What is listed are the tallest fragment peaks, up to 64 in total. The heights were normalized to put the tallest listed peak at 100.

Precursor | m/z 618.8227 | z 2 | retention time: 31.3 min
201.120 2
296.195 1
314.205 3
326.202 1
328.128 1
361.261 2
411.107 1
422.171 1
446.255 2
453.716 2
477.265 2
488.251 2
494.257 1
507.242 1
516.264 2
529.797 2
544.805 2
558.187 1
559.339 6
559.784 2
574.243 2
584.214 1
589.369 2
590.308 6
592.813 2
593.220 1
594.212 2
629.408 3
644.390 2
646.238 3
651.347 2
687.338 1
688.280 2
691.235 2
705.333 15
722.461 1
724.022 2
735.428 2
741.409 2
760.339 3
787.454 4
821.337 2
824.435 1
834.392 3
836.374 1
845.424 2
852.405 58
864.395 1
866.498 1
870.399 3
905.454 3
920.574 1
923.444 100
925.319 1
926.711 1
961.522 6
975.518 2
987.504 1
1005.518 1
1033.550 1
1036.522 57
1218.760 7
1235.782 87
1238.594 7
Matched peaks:
590.308	y5+
705.333	y6+ +D
852.405	y7+ +F
923.444	y8+ +A
1036.522	y9+ +L
201.120	b2+ +SL
314.205	b3+ +L
687.338	y6-H2O+
834.392	y7-H2O+
453.716	y8-NH3++
296.195	b3-H2O+
Potential peptides:
- SLLAFDNDTIK [very strong, 99%]
Intensity explained: 56%
Backbone bonds with an ion: 5 of 10
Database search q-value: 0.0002
Protein's organism: Periconia digitata
Observed mass: 1235.631 Da
Residues the ladder does not order: S1-L2, N7-K11
Probably co-isolated: EFSSDLLIDAK [z=2] - y4+ 446.255, y5+ 559.339, y7+ 787.454, b8+ 905.454

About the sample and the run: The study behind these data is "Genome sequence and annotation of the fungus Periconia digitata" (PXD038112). The sample derives from Periconia digitata. Recorded for this sample: strain: Y3 (CNCM I-4278); material: mycelium. The proteins were cleaved with trypsin. The instrument used was timsTOF Pro.